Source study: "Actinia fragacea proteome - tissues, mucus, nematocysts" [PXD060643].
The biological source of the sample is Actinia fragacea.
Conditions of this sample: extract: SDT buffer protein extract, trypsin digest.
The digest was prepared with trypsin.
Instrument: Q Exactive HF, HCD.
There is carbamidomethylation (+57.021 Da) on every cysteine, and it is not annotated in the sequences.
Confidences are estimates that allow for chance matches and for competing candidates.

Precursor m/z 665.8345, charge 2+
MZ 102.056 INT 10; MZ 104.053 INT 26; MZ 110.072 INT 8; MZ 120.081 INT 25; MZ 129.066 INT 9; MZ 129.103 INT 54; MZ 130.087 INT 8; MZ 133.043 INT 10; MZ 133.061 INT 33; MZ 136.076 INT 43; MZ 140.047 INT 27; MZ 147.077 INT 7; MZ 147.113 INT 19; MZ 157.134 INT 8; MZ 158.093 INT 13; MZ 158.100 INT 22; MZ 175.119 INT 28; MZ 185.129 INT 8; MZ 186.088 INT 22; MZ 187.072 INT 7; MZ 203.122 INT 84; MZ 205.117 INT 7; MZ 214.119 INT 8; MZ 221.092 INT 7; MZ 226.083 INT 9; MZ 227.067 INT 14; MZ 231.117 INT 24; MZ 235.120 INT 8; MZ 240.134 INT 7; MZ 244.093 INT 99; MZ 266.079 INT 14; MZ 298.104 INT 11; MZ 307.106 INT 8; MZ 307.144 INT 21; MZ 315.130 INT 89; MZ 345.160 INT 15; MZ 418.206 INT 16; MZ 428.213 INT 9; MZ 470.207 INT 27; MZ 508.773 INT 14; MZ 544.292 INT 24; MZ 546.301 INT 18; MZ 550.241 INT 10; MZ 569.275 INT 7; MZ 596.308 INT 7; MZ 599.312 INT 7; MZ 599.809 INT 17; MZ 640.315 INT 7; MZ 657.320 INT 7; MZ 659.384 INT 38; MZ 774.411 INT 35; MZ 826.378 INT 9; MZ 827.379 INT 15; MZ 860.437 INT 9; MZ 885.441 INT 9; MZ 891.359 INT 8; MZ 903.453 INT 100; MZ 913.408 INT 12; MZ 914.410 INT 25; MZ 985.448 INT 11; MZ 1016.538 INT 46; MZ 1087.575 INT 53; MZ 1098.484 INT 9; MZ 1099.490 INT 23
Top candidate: DQAIEDLKNER
Est. probability: 99%
Molecular formula: C54H91N17O22 | Calculated mass: 1329.6525 Da | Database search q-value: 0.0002 | Observed mass: 1329.654 Da | Order not fixed by the main ion series: D1-Q2, N9-E10
Peak labels: 175.119 = y1, 418.206 = y3, 546.301 = y4, 659.384 = y5, 774.411 = y6, 903.453 = y7, 1016.538 = y8, 508.773 = y8^2, 1087.575 = y9, 544.292 = y9^2, 244.093 = b2, 315.130 = b3, 428.213 = b4, 158.093 = y1-17, 885.441 = y7-18, 599.312 = y10-18^2, 599.809 = y10-17^2, 226.083 = b2-18, 227.067 = b2-17, 298.104 = b3-17, 657.320 = parent-17^2, 157.134 = int(AI-28), 185.129 = int(AI), 102.056 = imm E